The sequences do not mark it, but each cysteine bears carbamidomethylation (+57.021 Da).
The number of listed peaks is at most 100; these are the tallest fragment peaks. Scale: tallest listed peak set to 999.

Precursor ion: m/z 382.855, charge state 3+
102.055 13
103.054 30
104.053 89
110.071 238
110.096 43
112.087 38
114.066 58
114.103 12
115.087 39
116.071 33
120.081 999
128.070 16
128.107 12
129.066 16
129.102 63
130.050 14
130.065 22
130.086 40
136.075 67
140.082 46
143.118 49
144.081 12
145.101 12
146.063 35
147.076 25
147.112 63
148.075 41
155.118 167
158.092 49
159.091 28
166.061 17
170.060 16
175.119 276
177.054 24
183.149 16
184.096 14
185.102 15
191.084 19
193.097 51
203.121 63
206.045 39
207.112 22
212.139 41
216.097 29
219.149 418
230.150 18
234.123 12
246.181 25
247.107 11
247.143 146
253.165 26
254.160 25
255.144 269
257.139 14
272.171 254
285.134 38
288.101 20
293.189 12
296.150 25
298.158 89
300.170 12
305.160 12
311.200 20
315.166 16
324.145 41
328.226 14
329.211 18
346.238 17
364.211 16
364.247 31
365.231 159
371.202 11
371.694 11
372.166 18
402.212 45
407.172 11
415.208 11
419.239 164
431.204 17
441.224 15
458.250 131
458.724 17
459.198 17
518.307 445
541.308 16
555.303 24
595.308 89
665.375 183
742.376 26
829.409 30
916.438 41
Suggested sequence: VMSSFHWPR (secure)
Chemical formula: C53H75N15O12S
Calculated mass: 1145.5440 Da
Explained intensity: 48%
Bonds covered: 7 of 8
Order taken from the database: V1-M2
Labelled peaks:
104.05 M immonium
110.07 H immonium
112.09 R-NH3 immonium
120.08 F immonium
158.09 y1-NH3
159.09 W immonium
175.12 y1
203.12 a2
254.16 y2-H2O
255.14 y2-NH3
257.14 int. FH-CO
272.17 y2
285.13 int. FH
296.15 int. HW-CO
298.16 y4²⁺
324.15 int. HW
371.69 y5²⁺
372.17 int. SFH
415.21 y6²⁺
441.22 y3-NH3
458.25 y3
458.72 y7²⁺
459.20 int. SSFH
595.31 y4
742.38 y5
829.41 y6
916.44 y7

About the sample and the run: The material is from Rattus norvegicus. The study defines the protein composition of scent marks deposited by female rats and compares it with voided urine and clitoral gland extracts to identify the tissue origin of scent proteins. Samples come from Brown Norway and Wistar Han laboratory females and from wild-caught females, and were analysed by label-free quantitative proteomics. The digest was prepared with trypsin.